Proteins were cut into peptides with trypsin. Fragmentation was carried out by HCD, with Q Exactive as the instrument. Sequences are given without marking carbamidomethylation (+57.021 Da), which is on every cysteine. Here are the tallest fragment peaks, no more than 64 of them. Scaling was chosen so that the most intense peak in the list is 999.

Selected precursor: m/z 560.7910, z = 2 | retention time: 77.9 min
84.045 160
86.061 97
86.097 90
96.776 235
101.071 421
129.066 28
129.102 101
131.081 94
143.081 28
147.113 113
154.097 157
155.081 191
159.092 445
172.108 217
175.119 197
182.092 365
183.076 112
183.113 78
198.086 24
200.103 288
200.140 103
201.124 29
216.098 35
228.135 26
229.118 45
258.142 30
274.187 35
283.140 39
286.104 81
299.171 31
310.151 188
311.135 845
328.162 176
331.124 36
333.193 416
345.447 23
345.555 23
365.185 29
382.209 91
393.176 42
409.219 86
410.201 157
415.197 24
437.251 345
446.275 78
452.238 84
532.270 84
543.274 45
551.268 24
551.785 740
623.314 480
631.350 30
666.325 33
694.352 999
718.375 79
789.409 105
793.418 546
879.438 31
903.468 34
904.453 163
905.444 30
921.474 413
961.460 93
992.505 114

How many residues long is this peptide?
Residue count: 10.

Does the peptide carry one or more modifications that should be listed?
The answer is no.

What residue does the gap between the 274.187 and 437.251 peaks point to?
The gap equals 163.064 and corresponds to tyrosine (Y), which has a residue mass of 163.063.

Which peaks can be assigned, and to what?
ion	m/z
y(1)	175.119
y(2)	274.187
y(3)	437.251
y(5)	623.314
y(6)	694.352
y(7)	793.418
y(8)	921.474
y(9)	992.505
b(2)	200.103
b(3)	328.162
y(8)-H2O	903.468
y(8)-NH3	904.453
y(8)-H2O++	452.238
b(2)-H2O	182.092
b(2)-NH3	183.076
b(3)-H2O	310.151
b(3)-NH3	311.135
b(4)-H2O	409.219
b(4)-NH3	410.201
b(7)-H2O	666.325
a(1)	101.071
a(2)	172.108
p-H2O++	551.785
internal AA	143.081
internal QV-CO	200.140
internal QV	228.135
internal AQV	299.171
imm(Q-NH3)	84.045

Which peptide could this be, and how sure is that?
QAQVAADYVR
Confidence in the match: secure

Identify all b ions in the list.
b2 and b3.

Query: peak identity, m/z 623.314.
m/z 623.314 is identified as y(5), representing the last 5 residues (ADYVR), charge 1+.